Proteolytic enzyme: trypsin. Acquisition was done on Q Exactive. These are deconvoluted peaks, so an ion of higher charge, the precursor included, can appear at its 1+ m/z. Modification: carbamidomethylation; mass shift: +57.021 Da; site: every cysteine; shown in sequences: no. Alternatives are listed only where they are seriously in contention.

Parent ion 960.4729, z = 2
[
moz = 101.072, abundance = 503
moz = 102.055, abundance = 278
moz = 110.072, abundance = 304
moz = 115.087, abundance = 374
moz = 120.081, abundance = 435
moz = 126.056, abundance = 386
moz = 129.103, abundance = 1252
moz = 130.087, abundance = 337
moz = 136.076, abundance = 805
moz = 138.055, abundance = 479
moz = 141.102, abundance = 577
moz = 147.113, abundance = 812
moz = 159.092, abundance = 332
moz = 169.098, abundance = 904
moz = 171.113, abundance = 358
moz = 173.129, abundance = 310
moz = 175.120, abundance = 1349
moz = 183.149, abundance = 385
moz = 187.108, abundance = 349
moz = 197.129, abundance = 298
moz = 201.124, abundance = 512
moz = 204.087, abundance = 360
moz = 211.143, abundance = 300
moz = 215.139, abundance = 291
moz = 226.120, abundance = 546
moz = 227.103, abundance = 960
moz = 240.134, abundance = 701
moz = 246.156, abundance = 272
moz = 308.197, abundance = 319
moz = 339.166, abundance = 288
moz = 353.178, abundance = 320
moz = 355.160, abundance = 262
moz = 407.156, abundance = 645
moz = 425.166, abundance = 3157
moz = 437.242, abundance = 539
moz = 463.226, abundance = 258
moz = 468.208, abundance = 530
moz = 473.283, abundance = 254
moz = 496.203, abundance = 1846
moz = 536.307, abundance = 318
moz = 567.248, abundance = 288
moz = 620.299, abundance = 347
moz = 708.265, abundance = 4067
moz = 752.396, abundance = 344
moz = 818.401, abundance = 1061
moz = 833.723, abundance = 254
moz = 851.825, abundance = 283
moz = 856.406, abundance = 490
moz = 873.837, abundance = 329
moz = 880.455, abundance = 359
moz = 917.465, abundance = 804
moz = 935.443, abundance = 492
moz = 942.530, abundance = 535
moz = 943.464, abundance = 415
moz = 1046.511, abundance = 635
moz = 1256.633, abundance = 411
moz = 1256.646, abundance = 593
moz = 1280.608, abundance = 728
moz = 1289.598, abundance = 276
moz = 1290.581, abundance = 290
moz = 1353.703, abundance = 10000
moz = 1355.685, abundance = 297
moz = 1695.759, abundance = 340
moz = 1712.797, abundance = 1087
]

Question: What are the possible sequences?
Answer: {"[Gln->pyro-Glu]-QSEPAAPPLEVSEEQVAR": "98%"}

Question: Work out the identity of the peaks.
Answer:
- imm Q, 101.07
- imm E, 102.06
- internal-PA-CO, 141.10
- internal-PA, 169.10
- internal-VA, 171.11
- y1+, 175.12
- internal-PL-CO, 183.15
- internal-VS, 187.11
- internal-PL, 211.14
- internal-EP, 227.10
- internal-PAA, 240.13
- y2+, 246.16
- internal-PPL, 308.20
- b4-H2O+, 407.16
- b4+, 425.17
- internal-PPLE, 437.24
- a5+, 468.21
- y4+, 473.28
- b5+, 496.20
- internal-PPLEV, 536.31
- y7+, 818.40
- y8+, 917.47
- y9+, 1046.51
- y11+, 1256.65
- y12+, 1353.70

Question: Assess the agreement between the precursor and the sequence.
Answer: The error is +2.1 ppm, given a calculated m/z of 960.4709.

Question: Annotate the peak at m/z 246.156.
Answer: m/z: 246.156 | Ion: y2+ | Description: the last 2 residues (AR), charge 1+

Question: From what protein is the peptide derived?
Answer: Ubiquitin-associated domain-containing protein 2 (UBAC2, Q8NBM4), residues 295 to 312.

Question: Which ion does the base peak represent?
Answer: You are looking at y12+ at m/z 1353.703, which corresponds to the last 12 residues (PPLEVSEEQVAR), charge 1+.